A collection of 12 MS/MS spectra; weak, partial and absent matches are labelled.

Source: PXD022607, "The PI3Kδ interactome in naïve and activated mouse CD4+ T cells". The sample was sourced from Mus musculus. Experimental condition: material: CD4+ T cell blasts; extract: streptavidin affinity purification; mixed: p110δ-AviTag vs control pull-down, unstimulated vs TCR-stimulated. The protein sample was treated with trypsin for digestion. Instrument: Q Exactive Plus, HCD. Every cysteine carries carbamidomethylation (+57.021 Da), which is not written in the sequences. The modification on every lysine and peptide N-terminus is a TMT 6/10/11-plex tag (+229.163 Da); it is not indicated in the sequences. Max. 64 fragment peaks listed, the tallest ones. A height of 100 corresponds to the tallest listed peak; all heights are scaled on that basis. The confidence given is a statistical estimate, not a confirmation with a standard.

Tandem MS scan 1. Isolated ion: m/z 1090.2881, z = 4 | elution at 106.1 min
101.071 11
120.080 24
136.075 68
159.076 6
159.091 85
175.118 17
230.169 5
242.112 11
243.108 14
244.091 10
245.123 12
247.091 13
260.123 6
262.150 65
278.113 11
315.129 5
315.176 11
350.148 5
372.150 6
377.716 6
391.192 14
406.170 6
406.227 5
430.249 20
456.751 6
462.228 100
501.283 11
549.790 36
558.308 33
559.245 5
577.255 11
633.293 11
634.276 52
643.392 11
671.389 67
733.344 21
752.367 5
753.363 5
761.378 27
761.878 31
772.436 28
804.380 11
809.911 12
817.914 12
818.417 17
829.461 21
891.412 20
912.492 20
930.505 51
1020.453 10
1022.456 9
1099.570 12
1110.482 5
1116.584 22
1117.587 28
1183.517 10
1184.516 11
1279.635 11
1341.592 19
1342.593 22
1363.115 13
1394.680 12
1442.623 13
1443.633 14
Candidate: none found
Observed mass: 4357.123 Da

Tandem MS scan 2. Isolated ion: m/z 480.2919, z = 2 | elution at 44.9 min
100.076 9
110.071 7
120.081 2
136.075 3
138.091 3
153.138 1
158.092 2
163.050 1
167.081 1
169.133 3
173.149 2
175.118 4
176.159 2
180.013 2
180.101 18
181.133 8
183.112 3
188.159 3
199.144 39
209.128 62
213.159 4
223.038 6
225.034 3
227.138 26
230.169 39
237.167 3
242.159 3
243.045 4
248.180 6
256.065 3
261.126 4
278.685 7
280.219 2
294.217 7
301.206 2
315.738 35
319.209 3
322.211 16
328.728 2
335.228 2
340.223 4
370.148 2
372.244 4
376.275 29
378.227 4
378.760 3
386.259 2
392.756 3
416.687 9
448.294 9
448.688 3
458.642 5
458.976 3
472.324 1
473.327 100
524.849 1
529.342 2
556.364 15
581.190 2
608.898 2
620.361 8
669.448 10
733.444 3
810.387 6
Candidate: not identified
Observed mass: 958.569 Da

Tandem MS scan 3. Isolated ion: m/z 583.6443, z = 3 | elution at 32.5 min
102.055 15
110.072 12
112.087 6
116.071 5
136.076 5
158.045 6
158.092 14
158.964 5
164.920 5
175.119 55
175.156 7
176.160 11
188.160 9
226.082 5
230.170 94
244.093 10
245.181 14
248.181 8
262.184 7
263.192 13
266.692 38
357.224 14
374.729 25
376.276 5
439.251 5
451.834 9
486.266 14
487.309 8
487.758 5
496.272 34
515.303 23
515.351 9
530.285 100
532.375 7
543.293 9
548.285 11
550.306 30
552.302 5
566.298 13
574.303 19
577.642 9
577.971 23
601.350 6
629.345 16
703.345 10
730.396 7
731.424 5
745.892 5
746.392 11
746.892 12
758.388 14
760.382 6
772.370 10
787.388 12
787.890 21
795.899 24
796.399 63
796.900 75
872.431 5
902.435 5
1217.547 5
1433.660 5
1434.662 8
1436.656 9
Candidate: VADNESQEDRK (confidence 50%); alternatively none of these (confidence 50%)
Observed mass: 1747.911 Da
Assigned peaks:
  230.170 tag ion
  266.692 y2++
  496.272 y6++
  577.971 prec-NH3+++
  515.303 b3+
  629.345 b4+
  102.055 E immonium
  758.388 b5+
  515.351 y2-NH3+
  577.642 prec-H2O+++
  487.309 a3+
  730.396 a5+
  532.375 y2+
  112.087 R-NH3 immonium
  601.350 a4+
  376.276 y1+
  1217.547 b9+
  487.758 y6-NH3++

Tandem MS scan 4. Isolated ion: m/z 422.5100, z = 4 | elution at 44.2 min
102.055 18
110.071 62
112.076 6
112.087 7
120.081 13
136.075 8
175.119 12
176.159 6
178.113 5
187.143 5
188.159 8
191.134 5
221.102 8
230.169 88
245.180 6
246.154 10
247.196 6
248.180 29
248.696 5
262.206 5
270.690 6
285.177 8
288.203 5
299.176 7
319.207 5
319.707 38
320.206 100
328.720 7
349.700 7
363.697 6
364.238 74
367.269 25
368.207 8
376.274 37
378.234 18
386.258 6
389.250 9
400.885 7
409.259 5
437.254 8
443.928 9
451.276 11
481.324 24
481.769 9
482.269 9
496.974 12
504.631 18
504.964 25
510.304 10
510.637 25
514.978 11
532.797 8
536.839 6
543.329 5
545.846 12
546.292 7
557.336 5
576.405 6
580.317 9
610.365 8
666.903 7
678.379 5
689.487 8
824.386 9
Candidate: not identified
Observed mass: 1686.011 Da

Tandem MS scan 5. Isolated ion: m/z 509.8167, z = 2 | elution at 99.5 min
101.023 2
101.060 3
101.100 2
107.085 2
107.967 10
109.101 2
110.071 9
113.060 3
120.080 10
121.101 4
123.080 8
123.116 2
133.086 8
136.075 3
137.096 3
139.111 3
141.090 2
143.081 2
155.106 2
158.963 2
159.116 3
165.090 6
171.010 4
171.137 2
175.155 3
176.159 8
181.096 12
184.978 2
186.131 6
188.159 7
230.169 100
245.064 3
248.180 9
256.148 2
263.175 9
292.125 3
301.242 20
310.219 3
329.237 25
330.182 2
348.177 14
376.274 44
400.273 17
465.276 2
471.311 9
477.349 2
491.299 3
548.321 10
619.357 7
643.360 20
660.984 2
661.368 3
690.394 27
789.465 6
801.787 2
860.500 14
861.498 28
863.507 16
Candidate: no peptide assigned
Observed mass: 1017.619 Da

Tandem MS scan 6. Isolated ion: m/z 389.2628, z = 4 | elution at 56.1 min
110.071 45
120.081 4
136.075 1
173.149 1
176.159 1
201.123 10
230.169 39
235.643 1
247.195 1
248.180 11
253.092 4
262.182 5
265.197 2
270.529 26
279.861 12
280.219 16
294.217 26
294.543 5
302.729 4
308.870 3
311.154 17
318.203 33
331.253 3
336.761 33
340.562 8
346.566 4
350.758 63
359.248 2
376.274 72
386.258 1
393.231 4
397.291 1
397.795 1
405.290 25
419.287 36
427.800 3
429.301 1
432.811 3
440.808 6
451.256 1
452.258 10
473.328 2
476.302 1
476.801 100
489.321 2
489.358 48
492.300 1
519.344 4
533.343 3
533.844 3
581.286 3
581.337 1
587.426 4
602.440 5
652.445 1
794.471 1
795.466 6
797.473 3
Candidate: KLHDLLK (confidence 90%)
Mass error: -3.4 ppm
Intensity explained: 67%
Cleavages seen: 6 of 6
Observed mass: 1553.022 Da
Order not fixed by the main ion series: none
Assigned peaks:
  476.801 b4++
  376.274 y1+
  350.758 b2++
  489.358 y2+
  110.071 H immonium
  230.169 tag ion
  419.287 b3++
  318.203 b4+++
  294.217 b1++
  279.861 b3+++
  602.440 y3+
  253.092 int HD
  587.426 b1+
  533.844 b5++ iso1
  533.343 b5++
  359.248 y1-NH3+

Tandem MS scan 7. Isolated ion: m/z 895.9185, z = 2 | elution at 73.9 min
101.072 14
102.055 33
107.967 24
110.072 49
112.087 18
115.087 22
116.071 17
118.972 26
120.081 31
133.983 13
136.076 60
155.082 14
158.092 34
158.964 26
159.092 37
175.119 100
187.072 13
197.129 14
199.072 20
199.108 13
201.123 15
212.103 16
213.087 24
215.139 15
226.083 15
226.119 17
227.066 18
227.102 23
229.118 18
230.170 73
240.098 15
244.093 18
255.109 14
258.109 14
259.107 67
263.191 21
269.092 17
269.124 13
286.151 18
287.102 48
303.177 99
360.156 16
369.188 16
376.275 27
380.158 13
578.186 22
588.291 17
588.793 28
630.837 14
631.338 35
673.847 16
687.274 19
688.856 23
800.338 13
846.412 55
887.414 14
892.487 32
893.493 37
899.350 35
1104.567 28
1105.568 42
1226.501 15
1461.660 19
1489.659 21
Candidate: unknown
Observed mass: 1789.822 Da

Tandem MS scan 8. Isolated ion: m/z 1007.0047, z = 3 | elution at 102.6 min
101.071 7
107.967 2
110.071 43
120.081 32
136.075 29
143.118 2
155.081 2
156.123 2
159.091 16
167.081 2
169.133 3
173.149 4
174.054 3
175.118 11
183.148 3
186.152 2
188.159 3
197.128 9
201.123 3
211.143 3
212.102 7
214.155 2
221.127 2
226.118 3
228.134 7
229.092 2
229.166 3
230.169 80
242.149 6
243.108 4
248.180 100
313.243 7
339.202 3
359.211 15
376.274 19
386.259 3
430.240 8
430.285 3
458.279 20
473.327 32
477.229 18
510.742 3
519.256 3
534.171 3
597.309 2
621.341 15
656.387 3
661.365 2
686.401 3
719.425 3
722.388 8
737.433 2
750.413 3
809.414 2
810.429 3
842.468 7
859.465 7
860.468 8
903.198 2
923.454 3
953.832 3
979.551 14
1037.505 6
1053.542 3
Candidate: unknown
Observed mass: 3017.992 Da

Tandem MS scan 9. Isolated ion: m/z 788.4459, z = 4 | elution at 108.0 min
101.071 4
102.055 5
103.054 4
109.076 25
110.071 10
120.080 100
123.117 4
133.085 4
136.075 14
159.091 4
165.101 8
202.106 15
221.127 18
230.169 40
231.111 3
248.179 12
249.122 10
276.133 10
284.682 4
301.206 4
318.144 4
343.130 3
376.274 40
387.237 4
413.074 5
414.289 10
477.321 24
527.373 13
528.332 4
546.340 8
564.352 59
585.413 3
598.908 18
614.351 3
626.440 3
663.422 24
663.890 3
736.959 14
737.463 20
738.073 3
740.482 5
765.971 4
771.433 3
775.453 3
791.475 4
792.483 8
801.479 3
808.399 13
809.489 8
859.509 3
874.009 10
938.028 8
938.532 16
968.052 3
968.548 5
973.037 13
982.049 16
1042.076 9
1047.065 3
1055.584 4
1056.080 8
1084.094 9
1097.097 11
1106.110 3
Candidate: unassigned
Observed mass: 3149.754 Da

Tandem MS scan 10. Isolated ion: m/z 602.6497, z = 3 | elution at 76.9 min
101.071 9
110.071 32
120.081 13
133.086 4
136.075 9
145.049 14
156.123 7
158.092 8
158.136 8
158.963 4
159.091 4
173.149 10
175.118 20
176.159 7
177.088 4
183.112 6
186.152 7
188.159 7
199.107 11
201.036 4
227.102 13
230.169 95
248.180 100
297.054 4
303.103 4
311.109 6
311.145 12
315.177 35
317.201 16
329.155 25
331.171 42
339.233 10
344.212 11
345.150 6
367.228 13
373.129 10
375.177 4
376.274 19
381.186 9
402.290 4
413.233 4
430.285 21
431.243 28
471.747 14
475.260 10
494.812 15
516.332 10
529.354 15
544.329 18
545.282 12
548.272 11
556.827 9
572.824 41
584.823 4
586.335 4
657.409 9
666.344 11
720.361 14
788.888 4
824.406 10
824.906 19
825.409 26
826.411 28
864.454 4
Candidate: no peptide assigned
Observed mass: 1804.927 Da

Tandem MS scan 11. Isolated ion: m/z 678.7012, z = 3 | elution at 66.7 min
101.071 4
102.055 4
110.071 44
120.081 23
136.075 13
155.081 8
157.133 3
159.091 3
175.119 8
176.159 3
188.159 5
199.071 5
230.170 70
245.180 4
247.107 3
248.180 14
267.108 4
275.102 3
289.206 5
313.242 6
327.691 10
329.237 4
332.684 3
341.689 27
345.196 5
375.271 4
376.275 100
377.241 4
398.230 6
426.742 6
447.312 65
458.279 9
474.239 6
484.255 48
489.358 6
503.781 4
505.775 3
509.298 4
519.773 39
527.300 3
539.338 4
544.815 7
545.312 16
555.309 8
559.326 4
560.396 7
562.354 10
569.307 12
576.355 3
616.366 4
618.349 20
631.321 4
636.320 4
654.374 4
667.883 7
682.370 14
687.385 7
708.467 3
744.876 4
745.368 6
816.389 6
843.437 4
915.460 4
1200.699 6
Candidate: not identified
Observed mass: 2033.082 Da

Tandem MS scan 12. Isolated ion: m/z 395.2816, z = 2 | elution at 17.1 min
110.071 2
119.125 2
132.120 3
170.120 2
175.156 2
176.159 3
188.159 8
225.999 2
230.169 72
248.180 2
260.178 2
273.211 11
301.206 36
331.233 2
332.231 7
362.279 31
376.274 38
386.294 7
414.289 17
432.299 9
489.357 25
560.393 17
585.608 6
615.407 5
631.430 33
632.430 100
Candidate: no reliable match
Observed mass: 788.549 Da